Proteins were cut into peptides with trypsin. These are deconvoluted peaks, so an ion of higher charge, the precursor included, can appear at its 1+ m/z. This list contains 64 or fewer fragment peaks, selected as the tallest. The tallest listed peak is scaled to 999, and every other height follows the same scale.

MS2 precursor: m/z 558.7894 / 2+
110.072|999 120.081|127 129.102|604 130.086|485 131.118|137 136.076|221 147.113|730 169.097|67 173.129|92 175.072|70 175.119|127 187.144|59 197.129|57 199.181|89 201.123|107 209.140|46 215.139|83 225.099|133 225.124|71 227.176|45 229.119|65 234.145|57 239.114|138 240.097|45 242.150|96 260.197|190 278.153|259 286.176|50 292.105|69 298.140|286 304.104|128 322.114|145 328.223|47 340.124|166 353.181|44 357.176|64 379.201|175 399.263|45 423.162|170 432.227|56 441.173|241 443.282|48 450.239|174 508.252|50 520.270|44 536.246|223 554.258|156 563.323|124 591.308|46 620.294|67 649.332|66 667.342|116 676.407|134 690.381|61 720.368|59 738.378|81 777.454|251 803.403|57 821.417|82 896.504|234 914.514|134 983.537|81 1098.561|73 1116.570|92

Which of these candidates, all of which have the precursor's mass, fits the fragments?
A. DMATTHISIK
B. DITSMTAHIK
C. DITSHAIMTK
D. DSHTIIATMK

It's D: DSHTIIATMK. Matched b and y fragment ions: 2 for A, 3 for B, 6 for C and 13 for D.

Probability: 0.99
Labelled peaks: 110.072 (imm H); 129.102 (y(1)-H2O); 130.086 (y(1)-NH3); 147.113 (y(1)); 175.072 (a(2)); 187.144 (internal-TI-CO); 197.129 (internal-TI-H2O); 199.181 (internal-II-CO); 215.139 (internal-TI); 225.099 (internal-SH); 227.176 (internal-II); 239.114 (internal-HT); 278.153 (y(2)); 286.176 (internal-IAT); 322.114 (b(3)-H2O); 328.223 (internal-TII); 340.124 (b(3)); 379.201 (y(3)); 399.263 (internal-TIIA); 423.162 (b(4)-H2O); 432.227 (y(4)-H2O); 441.173 (b(4)); 450.239 (y(4)); 536.246 (b(5)-H2O); 554.258 (b(5)); 563.323 (y(5)); 649.332 (b(6)-H2O); 667.342 (b(6)); 676.407 (y(6)); 720.368 (b(7)-H2O); 738.378 (b(7)); 777.454 (y(7)); 821.417 (b(8)-H2O); 896.504 (y(8)-H2O); 914.514 (y(8)); 983.537 (y(9)-H2O); 1116.570 (p)